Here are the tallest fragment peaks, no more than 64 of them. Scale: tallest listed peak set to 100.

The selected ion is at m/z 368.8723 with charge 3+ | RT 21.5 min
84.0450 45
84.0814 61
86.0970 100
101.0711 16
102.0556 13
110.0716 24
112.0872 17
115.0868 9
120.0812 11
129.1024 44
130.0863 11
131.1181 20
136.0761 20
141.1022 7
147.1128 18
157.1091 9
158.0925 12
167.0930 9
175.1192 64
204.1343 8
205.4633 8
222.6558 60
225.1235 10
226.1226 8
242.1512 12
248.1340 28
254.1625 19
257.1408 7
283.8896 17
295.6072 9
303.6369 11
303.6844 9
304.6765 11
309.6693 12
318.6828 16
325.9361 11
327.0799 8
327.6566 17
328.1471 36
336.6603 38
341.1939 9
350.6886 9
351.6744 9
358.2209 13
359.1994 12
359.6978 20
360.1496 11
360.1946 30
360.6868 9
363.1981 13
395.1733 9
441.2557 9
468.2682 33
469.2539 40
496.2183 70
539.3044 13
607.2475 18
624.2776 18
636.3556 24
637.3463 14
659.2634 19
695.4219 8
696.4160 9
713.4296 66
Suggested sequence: RPSQPAVH[Carbamidomethyl]R (confidence 75%); or something unlisted (confidence 25%)
Peak identities: 175.1192 [y1]; 468.2682 [y3]; 539.3044 [y4]; 636.3556 [y5]; 318.6828 [y5^2+]; 254.1625 [b2]; 341.1939 [b3]; 469.2539 [b4]; 637.3463 [b6]; 157.1091 [y1-H2O]; 158.0925 [y1-NH3]; 226.1226 [b4-H2O^2+]; 359.6978 [b7-H2O^2+]; 360.1946 [b7-NH3^2+]; 441.2557 [a4]; 363.1981 [p-NH3^3+]; 84.0450 [Q-NH3 immonium]; 101.0711 [Q immonium]; 110.0716 [H immonium]; 112.0872 [R-NH3 immonium]

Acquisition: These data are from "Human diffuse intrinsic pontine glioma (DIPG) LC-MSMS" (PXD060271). The sample comes from Homo sapiens. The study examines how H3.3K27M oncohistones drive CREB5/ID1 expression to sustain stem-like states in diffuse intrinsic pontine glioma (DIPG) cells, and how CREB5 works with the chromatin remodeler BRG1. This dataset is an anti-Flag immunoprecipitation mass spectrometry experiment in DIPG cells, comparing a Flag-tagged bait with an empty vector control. Conditions of this sample: material: cells; extract: anti-Flag immunoprecipitation. Digestion was done with trypsin. Spectra were acquired by HCD fragmentation; the instrument was Q Exactive HF.